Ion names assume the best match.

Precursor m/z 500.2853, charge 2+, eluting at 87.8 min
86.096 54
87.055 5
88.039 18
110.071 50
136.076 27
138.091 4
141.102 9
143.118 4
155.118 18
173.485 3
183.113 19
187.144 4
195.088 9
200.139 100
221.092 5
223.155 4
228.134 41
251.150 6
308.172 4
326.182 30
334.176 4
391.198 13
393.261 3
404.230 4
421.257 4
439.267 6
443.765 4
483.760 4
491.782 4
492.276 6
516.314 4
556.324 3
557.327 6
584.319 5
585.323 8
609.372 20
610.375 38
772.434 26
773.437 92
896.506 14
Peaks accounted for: {"y3 +HGL": 326.182, "y4 +L": 439.267, "y6 +GL": 609.372, "y7 +Y": 772.434, "b2 +NL": 228.134, "b3 +Y": 391.198, "y3-H2O": 308.172, "y4-H2O": 421.257, "a1": 87.055, "a2": 200.139, "internal HG": 195.088, "internal YG": 221.092, "internal LH-CO": 223.155, "internal LH": 251.150, "internal LYG": 334.176, "imm L/I": 86.096, "imm H": 110.071, "imm Y": 136.076}
Peptide matches:
1. NLYGLLHGL (0.99)
Theoretical neutral mass: 998.5549 Da; Error: +1.1 ppm; Matched intensity: 60%; Backbone bonds with an ion: 4 of 8; Taxon: Homo sapiens; Precursor neutral mass: 998.556 Da

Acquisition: The sample comes from Homo sapiens. Experimental condition: run type: fraction series; strain: SK-N-MC expressing HLA-A*02:01; material: cells; health: Ewing sarcoma; treatment: interferon gamma; dose: 100 IU/mL; time: 24 h; extract: HLA class I peptides (bb7.2 immunoprecipitation); fraction: 9. Peptides analyzed as is, no protease digest. The measurements used Orbitrap Fusion as the mass spectrometer and HCD for fragmentation.